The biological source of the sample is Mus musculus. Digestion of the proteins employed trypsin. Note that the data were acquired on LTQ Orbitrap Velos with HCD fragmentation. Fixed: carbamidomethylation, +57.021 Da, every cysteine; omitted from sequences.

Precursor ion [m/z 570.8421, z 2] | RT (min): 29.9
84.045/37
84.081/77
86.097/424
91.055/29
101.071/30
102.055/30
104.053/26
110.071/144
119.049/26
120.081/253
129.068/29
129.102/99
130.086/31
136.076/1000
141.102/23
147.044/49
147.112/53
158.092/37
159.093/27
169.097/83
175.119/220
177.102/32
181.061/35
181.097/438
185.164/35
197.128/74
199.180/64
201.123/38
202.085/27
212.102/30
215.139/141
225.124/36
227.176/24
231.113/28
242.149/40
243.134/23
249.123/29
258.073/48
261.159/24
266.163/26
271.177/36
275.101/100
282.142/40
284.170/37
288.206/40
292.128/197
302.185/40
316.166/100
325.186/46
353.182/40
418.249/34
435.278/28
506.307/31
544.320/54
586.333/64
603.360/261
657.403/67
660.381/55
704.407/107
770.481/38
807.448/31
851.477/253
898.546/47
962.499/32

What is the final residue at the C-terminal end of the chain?
R (arginine).

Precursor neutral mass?
1139.670 Da, which is the difference m/z − 1.00728 multiplied by 2.

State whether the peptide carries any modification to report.
Negative.

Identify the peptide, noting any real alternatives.
EIGALLQQLR - 0.99

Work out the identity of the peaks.
y1 at 175.119; y2 at 288.206; y4 at 544.320; y5 at 657.403; y6 at 770.481; y8 at 898.546; b2 at 243.134; y1-NH3 at 158.092; y2-NH3 at 271.177; b2-H2O at 225.124; b3-H2O at 282.142; b4-H2O at 353.182; a1 at 102.055; a2 at 215.139; internal-IGA at 242.149; imm. E-H2O at 84.045; imm. L/I at 86.097; imm. Q at 101.071

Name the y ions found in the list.
y1, y2, y4, y5, y6 and y8.

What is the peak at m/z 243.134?
m/z: 243.134 | Ion: b2 | Description: the first 2 residues (EI), charge 1+

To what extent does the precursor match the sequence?
The mass error is +3.0 ppm, as the calculated m/z is 570.8404.

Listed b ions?
b2.